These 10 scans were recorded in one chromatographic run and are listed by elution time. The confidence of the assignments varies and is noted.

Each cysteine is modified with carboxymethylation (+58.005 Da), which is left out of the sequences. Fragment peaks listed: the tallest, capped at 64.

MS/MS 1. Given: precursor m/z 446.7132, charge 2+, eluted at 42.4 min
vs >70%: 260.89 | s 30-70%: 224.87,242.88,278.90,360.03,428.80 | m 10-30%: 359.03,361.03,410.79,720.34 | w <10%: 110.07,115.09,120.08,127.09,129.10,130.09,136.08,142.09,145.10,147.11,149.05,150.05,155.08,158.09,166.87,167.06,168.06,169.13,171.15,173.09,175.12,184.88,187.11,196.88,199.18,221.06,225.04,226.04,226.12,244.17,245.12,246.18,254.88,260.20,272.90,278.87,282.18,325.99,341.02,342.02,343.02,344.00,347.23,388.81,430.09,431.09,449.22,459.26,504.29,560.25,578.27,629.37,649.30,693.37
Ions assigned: [(175.12, "y1+"), (449.22, "y3+"), (578.27, "y4+"), (649.30, "y5+"), (720.34, "y6+"), (173.09, "b2+"), (158.09, "y1-NH3+"), (560.25, "y4-H2O+"), (155.08, "b2-H2O+"), (226.12, "b3-H2O+"), (145.10, "a2+")]
Candidate: ATAAECLR
Confidence: 90%

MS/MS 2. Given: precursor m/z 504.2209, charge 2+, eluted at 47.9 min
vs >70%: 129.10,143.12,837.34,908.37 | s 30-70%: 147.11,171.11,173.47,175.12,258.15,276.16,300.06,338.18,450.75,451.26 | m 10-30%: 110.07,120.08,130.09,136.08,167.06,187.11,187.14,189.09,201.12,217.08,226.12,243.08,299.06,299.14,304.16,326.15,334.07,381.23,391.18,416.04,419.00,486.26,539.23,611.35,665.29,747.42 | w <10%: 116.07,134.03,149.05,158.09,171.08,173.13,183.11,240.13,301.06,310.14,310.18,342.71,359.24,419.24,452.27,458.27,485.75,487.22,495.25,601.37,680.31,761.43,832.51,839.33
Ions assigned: [(147.11, "y1+"), (276.16, "y2+"), (391.18, "y3+"), (665.29, "y5+"), (837.34, "y7+"), (908.37, "y8+"), (171.11, "b2+"), (129.10, "y1-H2O+"), (130.09, "y1-NH3+"), (258.15, "y2-H2O+"), (486.26, "y4-H2O+"), (143.12, "a2+"), (334.07, "int(GDC)")]
Candidate: VAGDCLDEK
Confidence: 99%

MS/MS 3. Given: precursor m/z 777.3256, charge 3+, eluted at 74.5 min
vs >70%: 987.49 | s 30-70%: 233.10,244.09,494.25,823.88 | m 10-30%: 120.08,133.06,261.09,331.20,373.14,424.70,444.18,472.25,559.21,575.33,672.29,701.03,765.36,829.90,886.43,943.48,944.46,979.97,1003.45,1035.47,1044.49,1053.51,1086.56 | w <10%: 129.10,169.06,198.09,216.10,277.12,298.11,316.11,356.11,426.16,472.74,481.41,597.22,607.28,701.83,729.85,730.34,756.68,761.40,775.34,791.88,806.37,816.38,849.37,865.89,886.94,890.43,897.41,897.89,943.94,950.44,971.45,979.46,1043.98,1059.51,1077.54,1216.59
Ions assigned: [(331.20, "y3+"), (607.28, "y5+"), (1077.54, "y9+"), (775.34, "y13++"), (823.88, "y14++"), (261.09, "b2+"), (129.10, "y1-H2O+"), (1059.51, "y9-H2O+"), (791.88, "y14-CH4SO++"), (233.10, "a2+"), (120.08, "F immonium")]
Candidate: CVFEM[Oxidation]PNENDKLNDM[Oxidation]EPSK
Confidence: 90%

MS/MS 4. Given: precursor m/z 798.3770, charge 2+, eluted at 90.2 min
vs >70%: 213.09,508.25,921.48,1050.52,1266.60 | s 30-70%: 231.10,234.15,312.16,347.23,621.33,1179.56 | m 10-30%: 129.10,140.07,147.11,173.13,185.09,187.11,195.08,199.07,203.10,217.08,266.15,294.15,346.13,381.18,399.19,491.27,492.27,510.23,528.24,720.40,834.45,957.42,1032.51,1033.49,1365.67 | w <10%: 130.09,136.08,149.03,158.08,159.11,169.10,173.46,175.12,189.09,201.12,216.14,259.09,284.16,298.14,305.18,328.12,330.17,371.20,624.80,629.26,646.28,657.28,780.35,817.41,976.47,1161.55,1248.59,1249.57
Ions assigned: [(147.11, "y1+"), (234.15, "y2+"), (347.23, "y3+"), (508.25, "y4+"), (621.33, "y5+"), (720.40, "y6+"), (834.45, "y7+"), (921.48, "y8+"), (1050.52, "y9+"), (1179.56, "y10+"), (1266.60, "y11+"), (1365.67, "y12+"), (231.10, "b2+"), (330.17, "b3+"), (129.10, "y1-H2O+"), (130.09, "y1-NH3+"), (216.14, "y2-H2O+"), (817.41, "y7-NH3+"), (1032.51, "y9-H2O+"), (1033.49, "y9-NH3+"), (1161.55, "y10-H2O+"), (1248.59, "y11-H2O+"), (1249.57, "y11-NH3+"), (624.80, "y11-H2O++"), (213.09, "b2-H2O+"), (312.16, "b3-H2O+"), (399.19, "b4-H2O+"), (528.24, "b5-H2O+"), (657.28, "b6-H2O+"), (957.42, "b9-H2O+"), (203.10, "a2+"), (159.11, "int(VS-CO)"), (169.10, "int(VS-H2O)"), (173.13, "int(TV-CO)"), (187.11, "int(VS)"), (189.09, "int(SE-CO)"), (199.07, "int(SE-H2O)"), (201.12, "int(TV)"), (217.08, "int(SE)"), (259.09, "int(EE)"), (328.12, "int(SEE-H2O)"), (346.13, "int(SEE)")]
Candidate: ETVSEESNVLCLSK
Confidence: 99%

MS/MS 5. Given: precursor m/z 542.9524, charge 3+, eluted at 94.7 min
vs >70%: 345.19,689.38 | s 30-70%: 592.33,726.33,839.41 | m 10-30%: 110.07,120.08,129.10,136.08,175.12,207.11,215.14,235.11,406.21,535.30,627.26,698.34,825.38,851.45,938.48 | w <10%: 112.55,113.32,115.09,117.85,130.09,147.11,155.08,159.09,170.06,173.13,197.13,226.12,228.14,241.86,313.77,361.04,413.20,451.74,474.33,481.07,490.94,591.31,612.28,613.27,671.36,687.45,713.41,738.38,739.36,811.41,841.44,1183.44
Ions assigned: [(175.12, "y1+"), (535.30, "y5+"), (592.33, "y6+"), (689.38, "y7+"), (345.19, "y7++"), (627.26, "b6+"), (726.33, "b7+"), (839.41, "b8+"), (938.48, "b9+"), (155.08, "int(PG)"), (197.13, "int(VP)"), (110.07, "H immonium"), (120.08, "F immonium")]
Candidate: LCSAHGVLVPGGFGVR
Confidence: 90%

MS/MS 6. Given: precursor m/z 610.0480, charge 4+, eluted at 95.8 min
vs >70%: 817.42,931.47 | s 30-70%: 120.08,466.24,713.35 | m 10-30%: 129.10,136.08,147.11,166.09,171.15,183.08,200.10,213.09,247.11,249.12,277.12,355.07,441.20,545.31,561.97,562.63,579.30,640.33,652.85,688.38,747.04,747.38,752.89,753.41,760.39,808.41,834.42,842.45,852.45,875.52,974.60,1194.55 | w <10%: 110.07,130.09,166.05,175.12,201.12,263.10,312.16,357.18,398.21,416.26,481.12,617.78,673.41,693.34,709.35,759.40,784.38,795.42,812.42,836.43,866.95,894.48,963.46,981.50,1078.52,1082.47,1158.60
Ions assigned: [(175.12, "y1+"), (416.26, "y4+"), (545.31, "y5+"), (673.41, "y6+"), (834.42, "y7+"), (931.47, "y8+"), (466.24, "y8++"), (842.45, "y15++"), (561.97, "y15+++"), (200.10, "b2+"), (183.08, "b2-NH3+"), (640.33, "int(PAKDDL)"), (120.08, "F immonium"), (136.08, "Y immonium")]
Candidate: AQFEYDPAKDDLIPCKEAGIR
Confidence: 90%

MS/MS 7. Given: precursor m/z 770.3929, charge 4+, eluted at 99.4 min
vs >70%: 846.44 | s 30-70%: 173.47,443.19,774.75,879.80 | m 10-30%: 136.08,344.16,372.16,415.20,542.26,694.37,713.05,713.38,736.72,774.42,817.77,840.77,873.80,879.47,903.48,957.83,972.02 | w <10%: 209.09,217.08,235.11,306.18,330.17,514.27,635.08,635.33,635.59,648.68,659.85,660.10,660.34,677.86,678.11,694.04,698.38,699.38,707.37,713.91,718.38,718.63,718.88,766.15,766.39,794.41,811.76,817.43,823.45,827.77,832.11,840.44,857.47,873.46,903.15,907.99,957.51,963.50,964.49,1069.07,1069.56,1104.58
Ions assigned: [(713.91, "y13++"), (857.47, "y16++"), (907.99, "y17++"), (972.02, "y18++"), (694.04, "y19+++"), (1069.07, "y20++"), (713.05, "y20+++"), (1104.58, "y21++"), (736.72, "y21+++"), (774.42, "y22+++"), (817.43, "y23+++"), (846.44, "y24+++"), (879.47, "y25+++"), (903.15, "y26+++"), (718.38, "y27++++"), (209.09, "b2+"), (372.16, "b3+"), (443.19, "b4+"), (542.26, "b5+"), (963.50, "y18-NH3++"), (344.16, "a3+"), (415.20, "a4+"), (514.27, "a5+"), (766.15, "precursor-NH3++++"), (235.11, "int(YA)"), (330.17, "int(SEL)"), (136.08, "Y immonium"), (694.37, "y19+++ isotope"), (713.38, "y20+++ isotope"), (718.63, "y27++++ isotope"), (718.88, "y27++++ 2nd isotope"), (774.75, "y22+++ isotope"), (817.77, "y23+++ isotope"), (879.80, "y25+++ isotope")]
Candidate: [Gln->pyro-Glu]-QPYAVSELAGHQTSAESWGTGRAVARIPR
Confidence: 90%

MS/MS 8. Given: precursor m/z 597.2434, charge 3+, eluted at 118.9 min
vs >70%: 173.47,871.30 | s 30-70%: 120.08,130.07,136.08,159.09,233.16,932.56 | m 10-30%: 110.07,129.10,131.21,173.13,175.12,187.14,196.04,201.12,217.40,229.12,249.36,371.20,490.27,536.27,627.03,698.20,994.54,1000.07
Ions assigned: [(175.12, "y1+"), (871.30, "y7+"), (229.12, "b2+"), (201.12, "a2+"), (120.08, "F immonium"), (159.09, "W immonium")]
Candidate: LDVGNFSWGSECCTR
Confidence: 60%
Next best: something unlisted [40%]

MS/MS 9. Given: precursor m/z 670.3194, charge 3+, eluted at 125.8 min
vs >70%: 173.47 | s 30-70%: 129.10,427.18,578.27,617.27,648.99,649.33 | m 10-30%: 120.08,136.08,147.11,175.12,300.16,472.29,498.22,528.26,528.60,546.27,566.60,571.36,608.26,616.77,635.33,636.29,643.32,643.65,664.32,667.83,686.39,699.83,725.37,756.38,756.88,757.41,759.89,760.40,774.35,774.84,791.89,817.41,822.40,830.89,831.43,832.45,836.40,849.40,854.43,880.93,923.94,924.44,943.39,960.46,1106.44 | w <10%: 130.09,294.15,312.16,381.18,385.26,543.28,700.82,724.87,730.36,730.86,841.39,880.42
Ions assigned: [(147.11, "y1+"), (578.27, "y8++"), (699.83, "y10++"), (756.38, "y11++"), (791.89, "y12++"), (849.40, "y13++"), (566.60, "y13+++"), (312.16, "b3+"), (427.18, "b4+"), (498.22, "b5+"), (854.43, "b8+"), (129.10, "y1-H2O+"), (130.09, "y1-NH3+"), (546.27, "y8-CH4SO++"), (667.83, "y10-CH4SO++"), (759.89, "y12-CH4SO++"), (817.41, "y13-CH4SO++"), (294.15, "b3-H2O+"), (648.99, "precursor-CH4SO+++"), (664.32, "precursor-H2O+++"), (300.16, "int(IDA)"), (120.08, "F immonium"), (649.33, "precursor-CH4SO+++ isotope"), (756.88, "y11++ isotope"), (760.40, "y12-CH4SO++ isotope")]
Candidate: [Gln->pyro-Glu]-QSIDALKDWFRDEM[Oxidation]QK
Confidence: 90%

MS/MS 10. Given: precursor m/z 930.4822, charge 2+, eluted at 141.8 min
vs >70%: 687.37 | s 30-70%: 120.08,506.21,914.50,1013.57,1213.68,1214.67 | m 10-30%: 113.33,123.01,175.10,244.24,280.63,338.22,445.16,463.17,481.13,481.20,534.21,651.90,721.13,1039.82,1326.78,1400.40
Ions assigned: [(687.37, "y6+"), (914.50, "y8+"), (1013.57, "y9+"), (1213.68, "y11+"), (1326.78, "y12+"), (463.17, "b4+"), (445.16, "b4-H2O+"), (120.08, "F immonium")]
Candidate: CPFGALSIVNLPSNLEK
Confidence: 90%

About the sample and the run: Organism(s): Homo sapiens. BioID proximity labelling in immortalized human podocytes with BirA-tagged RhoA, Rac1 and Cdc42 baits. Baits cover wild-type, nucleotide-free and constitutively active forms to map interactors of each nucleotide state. Doxycycline-induced BirA-Rho GTPase, 50 uM biotin 16 h, RIPA lysis, streptavidin pulldown, gel stacking band, trypsin digestion, nanoLC 3 h gradient, Orbitrap Fusion HCD, Mascot search. Sample conditions: material: immortalized podocytes, streptavidin pulldown; treatment: BioID bait Cdc42; genotype: wild type. The proteins had been digested by trypsin. Which instrument? Orbitrap Fusion.